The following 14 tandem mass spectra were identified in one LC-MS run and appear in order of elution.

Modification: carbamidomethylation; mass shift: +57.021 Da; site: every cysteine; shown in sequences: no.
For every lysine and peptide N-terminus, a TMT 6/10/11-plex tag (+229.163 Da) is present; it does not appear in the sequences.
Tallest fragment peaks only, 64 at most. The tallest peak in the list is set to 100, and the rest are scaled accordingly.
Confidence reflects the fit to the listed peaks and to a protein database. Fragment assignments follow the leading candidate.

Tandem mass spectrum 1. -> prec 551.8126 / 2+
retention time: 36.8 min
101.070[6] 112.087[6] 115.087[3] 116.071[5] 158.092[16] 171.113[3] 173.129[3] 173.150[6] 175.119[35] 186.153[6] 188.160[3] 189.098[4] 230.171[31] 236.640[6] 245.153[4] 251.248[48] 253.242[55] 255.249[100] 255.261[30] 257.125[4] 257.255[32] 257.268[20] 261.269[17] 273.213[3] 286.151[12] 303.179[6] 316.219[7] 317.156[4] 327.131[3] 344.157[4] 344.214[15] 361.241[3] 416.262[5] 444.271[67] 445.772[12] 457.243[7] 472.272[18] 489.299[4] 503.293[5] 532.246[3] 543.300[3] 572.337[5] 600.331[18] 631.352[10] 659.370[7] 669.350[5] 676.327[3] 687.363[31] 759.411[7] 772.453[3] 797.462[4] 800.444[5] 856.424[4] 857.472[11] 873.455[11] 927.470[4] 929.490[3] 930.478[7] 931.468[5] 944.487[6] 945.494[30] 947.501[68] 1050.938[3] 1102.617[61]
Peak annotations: y1 +R = 175.119, y3 +GA = 303.179, y4 +I = 416.262, y5 +S = 503.293, y6 +Q = 631.352, y7 +Q = 759.411, b1 +N = 344.214, b2 +Q = 472.272, b3 +Q = 600.331, b4 +S = 687.363, b5 +I = 800.444, b6 +G = 857.472, y1-NH3 = 158.092, y3-NH3 = 286.151, b4-H2O = 669.350, a1 = 316.219, a3 = 572.337, a4 = 659.370, a5 = 772.453, p-NH3 2+ = 543.300, p = 1102.617, internal QQS = 344.157, internal QQSI = 457.243, Imm-Q = 101.070, Imm-R-NH3 = 112.087, intact tag = 230.171
Possible peptides:
#1 NQQSIGAR	0.99
Chemical formula: C42[13C]4H80N15[15N]O15

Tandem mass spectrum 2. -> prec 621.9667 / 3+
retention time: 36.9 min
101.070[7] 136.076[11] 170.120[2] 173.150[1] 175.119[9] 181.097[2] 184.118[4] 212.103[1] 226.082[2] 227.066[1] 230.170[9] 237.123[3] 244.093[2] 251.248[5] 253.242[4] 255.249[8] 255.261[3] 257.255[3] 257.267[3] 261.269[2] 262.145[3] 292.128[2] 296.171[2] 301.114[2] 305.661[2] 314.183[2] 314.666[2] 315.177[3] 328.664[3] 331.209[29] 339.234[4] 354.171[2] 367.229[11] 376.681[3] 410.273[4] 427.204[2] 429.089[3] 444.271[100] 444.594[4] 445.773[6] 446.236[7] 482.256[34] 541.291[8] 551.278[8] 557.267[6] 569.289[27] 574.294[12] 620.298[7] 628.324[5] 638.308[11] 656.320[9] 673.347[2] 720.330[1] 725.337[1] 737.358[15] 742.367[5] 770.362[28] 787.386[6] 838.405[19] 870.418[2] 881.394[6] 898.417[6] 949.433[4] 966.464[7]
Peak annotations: y1 +R = 175.119, y3 +GV = 331.209, y4 +D = 446.236, y5 +Q = 574.294, y6 +Y = 737.358, y7 +T = 838.405, y8 +Q = 966.464, b1 +H = 367.229, b1 2+ = 184.118, b2 +D = 482.256, b3 +S = 569.289, b4 +S = 656.320, b4 2+ = 328.664, b5 +N = 770.362, b6 +Q = 898.417, y3-NH3 = 314.183, y5-NH3 = 557.267, y6-NH3 = 720.330, y8-NH3 = 949.433, b3-H2O = 551.278, b4-H2O = 638.308, b5-H2O 2+ = 376.681, b6-NH3 = 881.394, a1 = 339.234, a3 = 541.291, a4 = 628.324, a5 = 742.367, internal QD = 244.093, internal YQ = 292.128, internal QDG = 301.114, Imm-Q = 101.070, Imm-Y = 136.076, intact tag = 230.170
Possible peptides:
#1 HDSSNQQTYQDGVR	0.99
Chemical formula: C73[13C]4H119N24[15N]O29 | Protein's organism: Cyprinodon variegatus

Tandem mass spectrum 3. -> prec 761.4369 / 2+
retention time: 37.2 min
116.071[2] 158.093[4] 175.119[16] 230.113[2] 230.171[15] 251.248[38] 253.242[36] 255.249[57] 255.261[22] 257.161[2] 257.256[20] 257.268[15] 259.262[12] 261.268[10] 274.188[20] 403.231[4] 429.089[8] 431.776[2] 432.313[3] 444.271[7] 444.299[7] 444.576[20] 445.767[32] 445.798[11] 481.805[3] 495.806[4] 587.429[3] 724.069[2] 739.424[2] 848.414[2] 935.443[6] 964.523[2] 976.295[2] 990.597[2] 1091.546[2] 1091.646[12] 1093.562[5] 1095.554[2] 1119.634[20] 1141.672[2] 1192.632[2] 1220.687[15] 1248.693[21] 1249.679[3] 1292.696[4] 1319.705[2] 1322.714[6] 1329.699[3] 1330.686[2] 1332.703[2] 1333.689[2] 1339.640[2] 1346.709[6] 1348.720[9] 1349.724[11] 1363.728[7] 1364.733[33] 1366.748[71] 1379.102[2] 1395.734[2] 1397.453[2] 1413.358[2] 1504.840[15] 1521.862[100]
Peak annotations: y1 +R = 175.119, y2 +V = 274.188, y3 +E = 403.231, y7 = 848.414, y8 +S = 935.443, b1 +K = 587.429, b4 2+ +SST = 431.776, b5 +Q = 990.597, b5 2+ = 495.806, b6 +E = 1119.634, b7 +E = 1248.693, y1-NH3 = 158.093, y2-NH3 = 257.161, a6 = 1091.646, a7 = 1220.687, p = 1521.862, intact tag = 230.171
Possible peptides:
#1 KSSTQEEVR	0.90
Chemical formula: C58[13C]8H114N16[15N]2O22 | Protein's organism: Cyprinodon variegatus

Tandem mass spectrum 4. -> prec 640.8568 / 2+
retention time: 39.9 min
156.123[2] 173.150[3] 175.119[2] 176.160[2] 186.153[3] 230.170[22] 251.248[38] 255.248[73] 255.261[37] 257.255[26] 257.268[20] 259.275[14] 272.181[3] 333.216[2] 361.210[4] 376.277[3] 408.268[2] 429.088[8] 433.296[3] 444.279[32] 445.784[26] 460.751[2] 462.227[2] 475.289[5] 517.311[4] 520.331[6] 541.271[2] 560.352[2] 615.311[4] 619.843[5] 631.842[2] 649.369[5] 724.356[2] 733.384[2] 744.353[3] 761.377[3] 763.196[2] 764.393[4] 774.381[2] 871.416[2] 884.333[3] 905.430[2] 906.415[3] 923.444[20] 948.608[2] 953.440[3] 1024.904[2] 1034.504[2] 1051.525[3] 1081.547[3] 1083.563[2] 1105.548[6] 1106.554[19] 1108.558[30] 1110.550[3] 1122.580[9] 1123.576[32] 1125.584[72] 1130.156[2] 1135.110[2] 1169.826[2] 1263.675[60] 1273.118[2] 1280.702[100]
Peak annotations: y1 +K = 376.277, y2 +G = 433.296, y3 +S = 520.331, y4 +E = 649.369, y5 +D = 764.393, y6 2+ +R = 460.751, b1 +M = 361.210, b2 +R = 517.311, b4 +DE = 761.377, b6 +SG = 905.430, b3-NH3 = 615.311, b4-NH3 = 744.353, a1 = 333.216, a4 = 733.384, p-H2O 2+ = 631.842, p = 1280.702, intact tag = 230.170
Possible peptides:
#1 MRDESGK	0.90
Chemical formula: C47[13C]8H95N13[15N]2O17S | Protein's organism: Cyprinodon variegatus

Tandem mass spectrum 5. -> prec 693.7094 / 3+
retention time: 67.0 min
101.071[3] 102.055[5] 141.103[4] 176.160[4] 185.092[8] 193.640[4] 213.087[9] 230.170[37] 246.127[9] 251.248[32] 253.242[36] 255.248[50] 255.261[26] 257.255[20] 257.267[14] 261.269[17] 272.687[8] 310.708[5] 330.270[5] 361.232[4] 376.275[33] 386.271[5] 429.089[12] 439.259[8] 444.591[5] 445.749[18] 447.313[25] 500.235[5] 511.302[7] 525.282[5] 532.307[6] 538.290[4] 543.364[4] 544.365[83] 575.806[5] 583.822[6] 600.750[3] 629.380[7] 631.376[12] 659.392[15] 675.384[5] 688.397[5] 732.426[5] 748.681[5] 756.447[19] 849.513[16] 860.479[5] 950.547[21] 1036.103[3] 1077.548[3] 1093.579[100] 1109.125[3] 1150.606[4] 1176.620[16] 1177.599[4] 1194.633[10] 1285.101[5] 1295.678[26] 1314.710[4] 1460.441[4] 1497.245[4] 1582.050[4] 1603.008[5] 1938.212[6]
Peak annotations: y1 +K = 376.275, y2 +A = 447.313, y3 +P = 544.365, y3 2+ = 272.687, y4 +D = 659.392, y5 +P = 756.447, b1 +R = 386.271, b1 2+ = 193.640, b5 2+ = 439.259, b7 +TD = 1093.579, b8 +T = 1194.633, b2-NH3 = 532.307, b3-NH3 = 631.376, b4-NH3 = 732.426, b5-NH3 = 860.479, b7-H2O 2+ = 538.290, b8-H2O = 1176.620, b8-NH3 = 1177.599, internal PD-CO = 185.092, internal PD = 213.087, Imm-Q = 101.071, Imm-E = 102.055, intact tag = 230.170
Possible peptides:
#1 RYVTQTDTEPDPAK	0.99
Chemical formula: C85[13C]8H149N21[15N]2O30 | Protein's organism: Cyprinodon variegatus

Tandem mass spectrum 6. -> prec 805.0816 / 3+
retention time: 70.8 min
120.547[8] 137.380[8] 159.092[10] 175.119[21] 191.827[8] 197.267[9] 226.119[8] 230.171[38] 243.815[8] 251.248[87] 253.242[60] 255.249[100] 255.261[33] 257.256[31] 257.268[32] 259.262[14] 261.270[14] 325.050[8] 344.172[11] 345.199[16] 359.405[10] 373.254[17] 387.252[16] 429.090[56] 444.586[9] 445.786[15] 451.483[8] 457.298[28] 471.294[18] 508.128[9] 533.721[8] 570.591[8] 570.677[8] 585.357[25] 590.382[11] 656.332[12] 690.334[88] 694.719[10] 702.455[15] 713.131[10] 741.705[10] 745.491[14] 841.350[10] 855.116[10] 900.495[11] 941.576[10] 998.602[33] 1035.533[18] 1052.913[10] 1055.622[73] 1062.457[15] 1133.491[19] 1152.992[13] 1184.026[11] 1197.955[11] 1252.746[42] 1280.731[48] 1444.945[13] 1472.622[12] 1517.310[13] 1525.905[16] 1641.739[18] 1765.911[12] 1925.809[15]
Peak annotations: y1 +R = 175.119, y6 = 690.334, y9 +EQD = 1062.457, y10 +A = 1133.491, b1 +D = 345.199, b2 +K = 702.455, b3 2+ +A = 387.252, b5 +PA = 941.576, b5 2+ = 471.294, b6 +G = 998.602, b7 +G = 1055.622, b9 +PQ = 1280.731, y2-NH3 = 344.172, a3 = 745.491, a9 = 1252.746, internal PAG = 226.119, Imm-W = 159.092, intact tag = 230.171
Possible peptides:
#1 DKAPAGGPQAEQDGTGNWR	0.99
Chemical formula: C97[13C]8H163N29[15N]2O34 | Protein's organism: Cyprinodon variegatus

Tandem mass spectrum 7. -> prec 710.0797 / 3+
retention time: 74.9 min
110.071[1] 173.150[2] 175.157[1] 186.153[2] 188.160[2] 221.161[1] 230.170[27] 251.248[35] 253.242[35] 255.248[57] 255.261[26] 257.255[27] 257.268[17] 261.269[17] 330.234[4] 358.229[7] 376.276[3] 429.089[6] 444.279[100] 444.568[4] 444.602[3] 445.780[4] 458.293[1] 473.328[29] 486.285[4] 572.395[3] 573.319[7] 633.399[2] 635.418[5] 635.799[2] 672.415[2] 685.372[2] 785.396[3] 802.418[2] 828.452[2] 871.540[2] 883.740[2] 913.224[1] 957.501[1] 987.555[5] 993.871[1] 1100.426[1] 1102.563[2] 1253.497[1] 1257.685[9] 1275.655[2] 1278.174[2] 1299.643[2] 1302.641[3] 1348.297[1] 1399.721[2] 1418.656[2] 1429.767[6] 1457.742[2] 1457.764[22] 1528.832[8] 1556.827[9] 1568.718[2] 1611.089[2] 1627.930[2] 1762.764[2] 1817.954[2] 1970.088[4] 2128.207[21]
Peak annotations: y1 +K = 376.276, y2 +P = 473.328, y3 +V = 572.395, y6 +AEV = 871.540, y8 2+ +KD = 672.415, b1 +Q = 358.229, b2 +Q = 486.285, b3 +S = 573.319, b5 +PD = 785.396, b7 +KD = 1257.685, b9 +AE = 1457.764, b10 +V = 1556.827, b11 2+ +V = 828.452, a1 = 330.234, a2 = 458.293, a9 = 1429.767, a10 = 1528.832, p = 2128.207, intact tag = 230.170
Possible peptides:
#1 QQSPDKDAEVVPK	0.99
Chemical formula: C85[13C]12H161N20[15N]3O29 | Protein's organism: Cyprinodon variegatus

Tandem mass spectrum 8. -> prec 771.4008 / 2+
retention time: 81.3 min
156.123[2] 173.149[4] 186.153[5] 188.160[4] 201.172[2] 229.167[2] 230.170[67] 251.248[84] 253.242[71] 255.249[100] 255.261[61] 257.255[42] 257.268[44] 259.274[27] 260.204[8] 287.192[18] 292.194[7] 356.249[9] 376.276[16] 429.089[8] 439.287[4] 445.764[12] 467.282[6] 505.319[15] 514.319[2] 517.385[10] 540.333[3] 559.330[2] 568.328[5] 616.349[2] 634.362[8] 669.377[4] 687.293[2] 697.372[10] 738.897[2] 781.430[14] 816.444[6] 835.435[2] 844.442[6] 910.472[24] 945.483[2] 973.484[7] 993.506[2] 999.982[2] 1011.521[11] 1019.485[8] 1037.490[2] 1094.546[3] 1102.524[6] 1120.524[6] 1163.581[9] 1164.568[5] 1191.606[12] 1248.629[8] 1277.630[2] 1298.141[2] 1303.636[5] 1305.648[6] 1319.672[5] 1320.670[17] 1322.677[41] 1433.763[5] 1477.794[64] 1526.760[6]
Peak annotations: y1 +K = 376.276, y2 +E = 505.319, y3 +E = 634.362, y4 +F = 781.430, y5 +E = 910.472, y6 +T = 1011.521, b1 +G = 287.192, b7 = 1037.490, y3-H2O = 616.349, y6-H2O = 993.506, y8-CH4SO = 1191.606, b3-CH4SO = 467.282, b4-CH4SO = 568.328, b5-CH4SO = 697.372, b6-CH4SO = 844.442, b7-CH4SO = 973.484, b8-CH4SO = 1102.524, a2 = 356.249, intact tag = 230.170
Possible peptides:
#1 GPM[+15.9949]TEFEEK	0.90
Chemical formula: C62[13C]8H110N12[15N]2O22S | Protein's organism: Cyprinodon variegatus

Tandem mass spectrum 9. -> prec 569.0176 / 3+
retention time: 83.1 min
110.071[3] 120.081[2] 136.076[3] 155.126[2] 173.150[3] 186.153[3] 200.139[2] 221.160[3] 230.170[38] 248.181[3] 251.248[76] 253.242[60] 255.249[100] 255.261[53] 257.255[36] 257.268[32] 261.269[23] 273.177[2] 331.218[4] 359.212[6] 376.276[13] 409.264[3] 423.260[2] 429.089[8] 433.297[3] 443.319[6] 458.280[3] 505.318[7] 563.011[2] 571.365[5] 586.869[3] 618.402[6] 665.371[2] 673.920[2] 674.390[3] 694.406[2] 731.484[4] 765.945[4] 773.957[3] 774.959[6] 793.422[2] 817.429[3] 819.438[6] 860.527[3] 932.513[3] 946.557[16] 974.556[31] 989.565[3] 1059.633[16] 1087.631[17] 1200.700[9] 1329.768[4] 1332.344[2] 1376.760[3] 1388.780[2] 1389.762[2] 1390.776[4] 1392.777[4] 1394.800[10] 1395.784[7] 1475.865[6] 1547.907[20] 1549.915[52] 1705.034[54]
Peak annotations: y1 +K = 376.276, y2 +E = 505.318, y3 +I = 618.402, y4 +L = 731.484, y5 +E = 860.527, y6 +E = 989.565, y7 2+ +K = 673.920, b1 +E = 359.212, b3 2+ +KE = 423.260, b4 +E = 974.556, b5 +L = 1087.631, b7 +IE = 1329.768, a1 = 331.218, a4 = 946.557, p-H2O 3+ = 563.011, p = 1705.034, intact tag = 230.170
Possible peptides:
#1 EKEELIEK	0.90
Chemical formula: C68[13C]12H136N13[15N]3O23 | Protein's organism: Cyprinodon variegatus

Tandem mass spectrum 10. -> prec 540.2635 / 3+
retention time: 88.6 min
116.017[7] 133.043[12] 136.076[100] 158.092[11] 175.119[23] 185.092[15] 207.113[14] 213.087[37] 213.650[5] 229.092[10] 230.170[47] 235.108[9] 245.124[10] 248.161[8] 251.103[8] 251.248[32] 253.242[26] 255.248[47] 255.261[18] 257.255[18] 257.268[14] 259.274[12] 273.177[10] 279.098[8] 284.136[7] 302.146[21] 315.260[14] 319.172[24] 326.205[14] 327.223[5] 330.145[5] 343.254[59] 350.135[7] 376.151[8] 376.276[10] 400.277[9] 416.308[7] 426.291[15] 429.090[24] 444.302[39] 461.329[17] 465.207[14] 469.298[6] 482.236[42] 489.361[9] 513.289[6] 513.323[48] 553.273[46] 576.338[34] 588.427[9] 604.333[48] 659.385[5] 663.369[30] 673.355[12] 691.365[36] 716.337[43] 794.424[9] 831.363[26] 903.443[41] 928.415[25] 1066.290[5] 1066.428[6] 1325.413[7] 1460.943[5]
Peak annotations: y1 +R = 175.119, y3 +GS = 319.172, y4 +Y = 482.236, y5 +A = 553.273, y6 +Y = 716.337, y7 +D = 831.363, y8 +P = 928.415, b1 +L = 343.254, b2 +T = 444.302, b3 +C = 604.333, b4 +S = 691.365, b6 +PD = 903.443, y1-NH3 = 158.092, y2-NH3 = 245.124, y3-NH3 = 302.146, y4-NH3 = 465.207, b2-H2O = 426.291, b4-H2O = 673.355, a1 = 315.260, a2 = 416.308, a3 = 576.338, a4 = 663.369, internal SP = 185.092, internal YA-CO = 207.113, internal PD = 213.087, internal YA = 235.108, internal DY-CO = 251.103, internal DY = 279.098, internal DYA = 350.135, internal PDY = 376.151, Imm-C(cam) = 133.043, Imm-Y = 136.076, intact tag = 230.170
Possible peptides:
#1 LTCSPDYAYGSR	0.99
Chemical formula: C67[13C]4H108N17[15N]O23S | Protein's organism: Cyprinodon variegatus

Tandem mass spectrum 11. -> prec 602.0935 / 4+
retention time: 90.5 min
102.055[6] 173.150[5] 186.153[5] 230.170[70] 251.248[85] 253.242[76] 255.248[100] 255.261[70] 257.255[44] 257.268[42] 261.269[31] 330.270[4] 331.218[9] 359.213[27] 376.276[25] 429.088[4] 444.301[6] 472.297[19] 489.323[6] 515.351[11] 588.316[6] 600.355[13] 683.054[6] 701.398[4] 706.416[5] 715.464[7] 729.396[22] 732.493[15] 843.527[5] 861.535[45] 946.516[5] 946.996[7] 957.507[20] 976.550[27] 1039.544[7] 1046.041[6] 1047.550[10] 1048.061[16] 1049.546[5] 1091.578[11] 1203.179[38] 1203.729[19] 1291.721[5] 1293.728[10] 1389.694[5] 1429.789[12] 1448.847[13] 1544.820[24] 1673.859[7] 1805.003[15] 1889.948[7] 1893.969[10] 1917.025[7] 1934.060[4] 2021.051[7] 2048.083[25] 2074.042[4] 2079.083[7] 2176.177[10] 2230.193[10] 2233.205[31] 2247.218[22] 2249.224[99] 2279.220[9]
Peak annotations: y1 +K = 376.276, y4 +SLR = 732.493, y5 +E = 861.535, y8 +KDD = 1448.847, y12 = 1934.060, y13 3+ +I = 683.054, b1 +E = 359.213, b2 +I = 472.297, b3 +Q = 600.355, b4 +E = 729.396, b6 +LD = 957.507, b8 +KD = 1429.789, b9 +D = 1544.820, b10 +E = 1673.859, y2-NH3 = 515.351, y4-NH3 = 715.464, y5-H2O = 843.527, y12-NH3 = 1917.025, a1 = 331.218, a2 = 444.301, a4 = 701.398, p 2+ = 1203.179, internal DKD = 588.316, Imm-E = 102.055, intact tag = 230.170
Possible peptides:
#1 EIQELDKDDESLRK	0.99
Chemical formula: C95[13C]12H180N23[15N]3O35 | Protein's organism: Cyprinodon variegatus

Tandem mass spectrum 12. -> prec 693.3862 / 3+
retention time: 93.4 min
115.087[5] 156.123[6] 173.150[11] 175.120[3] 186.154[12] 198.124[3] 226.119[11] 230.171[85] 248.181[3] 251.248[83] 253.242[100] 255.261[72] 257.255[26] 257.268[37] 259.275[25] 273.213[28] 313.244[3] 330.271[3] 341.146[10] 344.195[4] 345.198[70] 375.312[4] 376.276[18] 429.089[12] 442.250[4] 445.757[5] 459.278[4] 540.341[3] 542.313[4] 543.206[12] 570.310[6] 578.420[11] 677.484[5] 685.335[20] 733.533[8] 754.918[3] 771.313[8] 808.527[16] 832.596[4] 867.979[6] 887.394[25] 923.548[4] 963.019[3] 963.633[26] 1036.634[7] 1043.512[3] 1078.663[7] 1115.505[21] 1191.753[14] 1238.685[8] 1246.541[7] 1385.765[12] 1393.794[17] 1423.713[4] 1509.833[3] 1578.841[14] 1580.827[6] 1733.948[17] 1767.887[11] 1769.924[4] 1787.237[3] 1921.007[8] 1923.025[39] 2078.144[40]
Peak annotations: y1 +K = 376.276, y2 +K = 733.533, y3 +V = 832.596, y4 +M = 963.633, y5 +D = 1078.663, y6 +I = 1191.753, y8 +SD = 1393.794, y9 2+ +D = 754.918, y11 +PQ = 1733.948, b1 +D = 345.198, b2 +P = 442.250, b3 +Q = 570.310, b4 +D = 685.335, b6 +SD = 887.394, b8 +ID = 1115.505, b9 +M = 1246.541, a3 = 542.313, p = 2078.144, internal PQD = 341.146, internal PQDSD = 543.206, intact tag = 230.171
Possible peptides:
#1 DPQDSDIDMVKK	0.99
Chemical formula: C81[13C]12H155N18[15N]3O29S | Protein's organism: Cyprinodon variegatus

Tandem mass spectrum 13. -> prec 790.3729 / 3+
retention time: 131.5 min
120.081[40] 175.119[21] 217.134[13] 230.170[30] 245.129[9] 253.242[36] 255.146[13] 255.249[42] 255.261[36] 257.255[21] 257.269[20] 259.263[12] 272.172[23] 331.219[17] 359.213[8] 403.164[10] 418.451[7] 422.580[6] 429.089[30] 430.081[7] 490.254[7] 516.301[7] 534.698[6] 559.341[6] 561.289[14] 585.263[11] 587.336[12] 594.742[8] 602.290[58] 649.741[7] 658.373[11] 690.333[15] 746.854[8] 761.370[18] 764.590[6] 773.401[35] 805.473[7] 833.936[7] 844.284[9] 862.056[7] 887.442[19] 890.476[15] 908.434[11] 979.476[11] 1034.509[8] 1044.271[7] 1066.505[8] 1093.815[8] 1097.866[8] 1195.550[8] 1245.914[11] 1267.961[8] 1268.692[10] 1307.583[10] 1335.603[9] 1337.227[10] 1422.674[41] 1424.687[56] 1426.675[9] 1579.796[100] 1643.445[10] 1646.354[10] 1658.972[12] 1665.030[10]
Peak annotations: y1 +R = 175.119, y5 = 602.290, y11 = 1335.603, b3 +SQA = 516.301, b4 +A = 587.336, b5 +A = 658.373, b6 +D = 773.401, b7 +N = 887.442, b8 +F = 1034.509, y5-NH3 = 585.263, a4 = 559.341, Imm-F = 120.081, intact tag = 230.170
Possible peptides:
#1 SQAAADNFPFCTIDPNESR	0.90
Chemical formula: C98[13C]4H154N27[15N]O35S | Protein's organism: Cyprinodon variegatus
Probable co-eluting peptide: EMAEAFASEIPR [z=2] - y2 = 272.172, b2 = 490.254, b3 = 561.289, b4 = 690.333, b5 = 761.370, y8 = 890.476, b6 = 908.434, b7 = 979.476, b8 = 1066.505, b9 = 1195.550

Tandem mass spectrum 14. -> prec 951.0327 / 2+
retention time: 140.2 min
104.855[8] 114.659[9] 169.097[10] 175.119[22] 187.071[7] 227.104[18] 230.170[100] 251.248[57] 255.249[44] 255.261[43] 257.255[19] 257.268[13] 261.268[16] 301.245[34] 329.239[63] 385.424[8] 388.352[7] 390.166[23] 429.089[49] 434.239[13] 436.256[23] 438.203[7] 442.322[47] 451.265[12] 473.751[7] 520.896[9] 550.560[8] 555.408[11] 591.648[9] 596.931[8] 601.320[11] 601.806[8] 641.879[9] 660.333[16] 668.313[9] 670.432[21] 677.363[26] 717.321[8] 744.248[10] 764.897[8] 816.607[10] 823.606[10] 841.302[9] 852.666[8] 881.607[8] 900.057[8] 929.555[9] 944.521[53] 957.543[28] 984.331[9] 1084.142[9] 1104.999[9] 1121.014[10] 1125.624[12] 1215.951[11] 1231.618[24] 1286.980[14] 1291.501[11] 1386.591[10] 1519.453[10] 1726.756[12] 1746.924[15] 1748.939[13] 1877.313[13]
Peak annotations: y1 +R = 175.119, y3 +YI = 451.265, y5 +PE = 677.363, y8 +PAV = 944.521, y11 +TGE = 1231.618, b1 +V = 329.239, b2 +L = 442.322, b3 +I = 555.408, b4 +D = 670.432, b7 +TGE = 957.543, b9 +PA = 1125.624, y3-NH3 = 434.239, y5-NH3 = 660.333, a1 = 301.245, a7 = 929.555, internal PEY = 390.166, intact tag = 230.170
Possible peptides:
#1 VLIDTGEPAVPEYIR	0.99
Chemical formula: C84[13C]4H142N19[15N]O26 | Protein's organism: Cyprinodon variegatus

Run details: Species: Cyprinodon variegatus. The sample: run type: fraction series; material: liver; sex: male; TMT mix: 5 ethinyl estradiol 100 ng/L pools and 5 solvent control (DMSO) pools; time: 7 days exposure. Digestion enzyme: trypsin. The instrument used was LTQ Orbitrap Elite.